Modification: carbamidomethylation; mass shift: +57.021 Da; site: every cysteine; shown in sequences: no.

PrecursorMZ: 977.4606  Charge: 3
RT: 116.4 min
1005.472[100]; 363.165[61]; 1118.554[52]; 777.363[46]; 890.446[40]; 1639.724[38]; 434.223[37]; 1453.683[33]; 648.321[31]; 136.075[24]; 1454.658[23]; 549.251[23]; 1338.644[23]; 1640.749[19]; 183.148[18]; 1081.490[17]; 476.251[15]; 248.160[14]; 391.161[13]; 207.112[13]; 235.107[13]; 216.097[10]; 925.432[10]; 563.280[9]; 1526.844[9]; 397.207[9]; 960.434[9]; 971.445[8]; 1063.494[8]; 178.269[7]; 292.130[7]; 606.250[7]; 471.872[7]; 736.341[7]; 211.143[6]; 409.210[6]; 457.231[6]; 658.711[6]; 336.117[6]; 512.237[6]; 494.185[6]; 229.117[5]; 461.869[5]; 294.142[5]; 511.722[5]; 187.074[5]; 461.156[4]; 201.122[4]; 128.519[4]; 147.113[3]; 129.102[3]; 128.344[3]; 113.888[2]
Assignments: y1 +K = 147.113, y2 +T = 248.160, y4 +GE = 434.223, y5 +D = 549.251, y6 +V = 648.321, y7 +E = 777.363, y8 +I = 890.446, y9 +D = 1005.472, y10 +I = 1118.554, y12 +GY = 1338.644, y13 +N(deam) = 1453.683, y15 +GE = 1639.724, y17²⁺ +PI = 925.432, b2 +AY = 235.107, b3 +Q = 363.165, b4 +I = 476.251, b5 +S = 563.280, b9 = 1081.490, y1-H2O = 129.102, b9-H2O = 1063.494, a2 = 207.112, precursor-H2O³⁺ = 971.445, internal PI-CO = 183.148, internal IS = 201.122, internal PI = 211.143, internal SQ = 216.097, internal ID = 229.117, internal YQ = 292.130, internal N(deam)GY = 336.117, internal QFD = 391.161, internal PIGE = 397.207, internal DIEV = 457.231, internal PIGEN(deam) = 512.237, Imm-Y = 136.075
Peptide matches:
  AYQISQFDQPIGEN(deam)GYIDIEVDGETK | 0.98
Formula: C129H192N30O48 | Monoisotopic mass: 2929.3505 Da | Residues whose order the peaks leave open: A1-Y2, Q6-Q9, P10-I11, G12-E13, G15-Y16, G23-E24

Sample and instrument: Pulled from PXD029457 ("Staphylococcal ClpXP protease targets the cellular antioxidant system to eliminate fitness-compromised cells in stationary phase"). Sampled organism(s): Staphylococcus aureus. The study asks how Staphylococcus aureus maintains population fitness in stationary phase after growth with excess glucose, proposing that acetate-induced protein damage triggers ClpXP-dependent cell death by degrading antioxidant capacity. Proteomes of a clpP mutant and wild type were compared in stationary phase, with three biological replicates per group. Proteolysis: trypsin. Run on Orbitrap Fusion Lumos.